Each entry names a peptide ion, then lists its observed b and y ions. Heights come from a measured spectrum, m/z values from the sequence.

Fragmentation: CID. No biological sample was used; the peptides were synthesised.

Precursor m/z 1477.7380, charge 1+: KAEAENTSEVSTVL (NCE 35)
529.262|2 "b5"
643.305|2 "b6"
744.352|4 "b7"
831.384|3 "b8"
960.427|12 "b9"
1059.495|42 "b10"
1146.527|12 "b11"
1247.575|19 "b12"
1346.643|100 "b13"

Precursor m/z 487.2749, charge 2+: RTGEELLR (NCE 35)
175.119|100 "y1"
258.156|6 "b2"
288.203|21 "y2"
315.178|1 "b3"
330.190|4 "y5++"
358.701|4 "y6++"
400.219|7 "b7++"
401.287|40 "y3"
409.224|4 "y7++"
444.220|33 "b4"
530.330|26 "y4"
573.263|40 "b5"
659.372|3 "y5"
686.347|43 "b6"
716.394|16 "y6"
799.431|73 "b7"
817.441|37 "y7"

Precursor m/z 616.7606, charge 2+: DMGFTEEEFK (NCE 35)
247.075|18 "b2"
294.181|6 "y2"
304.096|19 "b3"
423.224|23 "y3"
451.165|22 "b4"
493.727|2 "y8++"
552.266|17 "y4"
559.247|6 "y9++"
681.309|23 "y5"
782.357|90 "y6"
810.297|3 "b7"
929.425|17 "y7"
939.340|7 "b8"
986.447|100 "y8"
1086.408|7 "b9"

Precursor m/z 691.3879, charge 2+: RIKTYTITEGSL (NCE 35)
219.134|4 "y2"
270.192|9 "b2"
276.155|5 "y3"
382.227|3 "b6++"
398.287|14 "b3"
405.198|6 "y4"
438.769|3 "b7++"
489.293|9 "b8++"
499.335|9 "b4"
506.246|28 "y5"
553.814|32 "b9++"
556.795|3 "y10++"
582.325|37 "b10++"
613.337|4 "y11++"
619.330|8 "y6"
625.841|89 "b11++"
662.398|29 "b5"
720.377|6 "y7"
763.446|11 "b6"
876.530|100 "b7"
883.441|4 "y8"
977.578|35 "b8"
984.488|4 "y9"
1106.620|15 "b9"
1112.583|3 "y10"
1163.642|9 "b10"
1250.674|3 "b11"

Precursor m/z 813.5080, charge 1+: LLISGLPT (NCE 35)
330.202|8 "y3"
387.224|5 "y4"
427.292|1 "b4"
474.256|17 "y5"
484.313|40 "b5"
587.340|13 "y6"
597.397|100 "b6"
694.450|2 "b7"
700.424|3 "y7"

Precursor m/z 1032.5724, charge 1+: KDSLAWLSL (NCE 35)
444.245|3 "b4"
515.282|10 "b5"
701.362|30 "b6"
702.419|1 "y6"
789.451|2 "y7"
814.446|100 "b7"
901.478|40 "b8"

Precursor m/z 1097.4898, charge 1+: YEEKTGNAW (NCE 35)
422.156|14 "b3"
447.199|1 "y4"
548.246|15 "y5"
550.251|15 "b4"
651.298|31 "b5"
676.341|26 "y6"
708.320|12 "b6"
805.384|74 "y7"
822.363|43 "b7"
893.400|100 "b8"
934.427|3 "y8"

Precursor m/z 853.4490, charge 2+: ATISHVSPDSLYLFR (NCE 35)
322.187|1 "y2"
435.271|2 "y3"
510.267|8 "b5"
598.335|4 "y4"
609.336|28 "b6"
667.349|13 "y11++"
696.367|13 "b7"
711.419|14 "y5"
767.407|4 "y13++"
798.451|15 "y6"
817.930|3 "y14++"
908.447|7 "b9"
913.478|2 "y7"
1010.531|37 "y8"
1097.563|100 "y9"
1108.563|2 "b11"
1196.631|33 "y10"
1271.627|2 "b12"
1333.690|6 "y11"
1384.711|2 "b13"
1420.722|3 "y12"
1531.779|2 "b14"

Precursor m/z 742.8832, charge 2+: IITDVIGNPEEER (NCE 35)
227.175|1 "b2"
304.162|3 "y2"
328.223|2 "b3"
433.204|3 "y3"
443.250|5 "b4"
521.762|1 "y9++"
542.318|34 "b5"
629.799|13 "y11++"
655.403|30 "b6"
659.299|41 "y5"
712.424|12 "b7"
773.342|27 "y6"
826.467|12 "b8"
830.364|100 "y7"
943.448|51 "y8"
1042.516|6 "y9"
1052.562|2 "b10"
1157.543|5 "y10"
1181.605|2 "b11"
1258.591|11 "y11"
1310.647|1 "b12"

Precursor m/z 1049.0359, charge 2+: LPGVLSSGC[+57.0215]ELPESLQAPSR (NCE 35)
359.204|8 "y3"
367.234|5 "b4"
430.241|9 "y4"
480.318|6 "b5"
549.301|2 "y10++"
558.299|7 "y5"
671.383|6 "y6"
711.404|3 "b8"
758.416|14 "y7"
865.923|2 "y16++"
871.434|3 "b9"
887.458|5 "y8"
943.967|2 "y18++"
984.511|100 "y9"
992.494|20 "y19++"
1000.477|14 "b10"
1097.595|18 "y10"
1113.561|34 "b11"
1226.638|10 "y11"
1339.656|7 "b13"
1386.668|10 "y12"
1426.688|2 "b14"
1443.690|21 "y13"
1530.722|18 "y14"
1539.772|5 "b15"
1617.754|27 "y15"
1667.831|7 "b16"
1730.838|14 "y16"
1738.868|12 "b17"
1886.928|4 "y18"

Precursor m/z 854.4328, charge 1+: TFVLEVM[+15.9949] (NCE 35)
249.123|2 "b2"
265.122|8 "y2"
348.192|7 "b3"
394.164|10 "y3"
461.276|8 "b4"
507.248|28 "y4"
590.318|59 "b5"
606.317|18 "y5"
689.387|100 "b6"

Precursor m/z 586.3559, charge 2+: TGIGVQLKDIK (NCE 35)
260.197|43 "y2"
329.182|2 "b4"
375.224|5 "y3"
428.250|3 "b5"
450.779|8 "y8++"
503.319|4 "y4"
507.321|10 "y9++"
535.832|2 "y10++"
556.309|1 "b6"
616.403|5 "y5"
669.393|4 "b7"
744.461|11 "y6"
797.488|5 "b8"
843.530|4 "y7"
900.551|18 "y8"
912.515|100 "b9"
1025.599|15 "b10"

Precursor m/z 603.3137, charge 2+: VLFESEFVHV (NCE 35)
213.160|17 "b2"
255.145|7 "y2"
315.666|6 "y5++"
354.214|6 "y3"
359.182|7 "y6++"
360.228|7 "b3"
489.271|18 "b4"
497.237|37 "y8++"
501.282|24 "y4"
544.774|100 "b9++"
553.779|31 "y9++"
576.303|72 "b5"
630.325|8 "y5"
705.345|7 "b6"
717.357|25 "y6"
846.399|14 "y7"
852.414|3 "b7"
951.482|6 "b8"
993.468|51 "y8"
1088.541|4 "b9"
1106.552|2 "y9"

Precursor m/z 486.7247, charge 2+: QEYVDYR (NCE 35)
175.119|2 "y1"
258.108|5 "b2"
338.182|86 "y2"
358.174|20 "y5++"
421.172|2 "b3"
453.209|100 "y3"
552.278|23 "y4"
635.267|36 "b5"
715.341|18 "y5"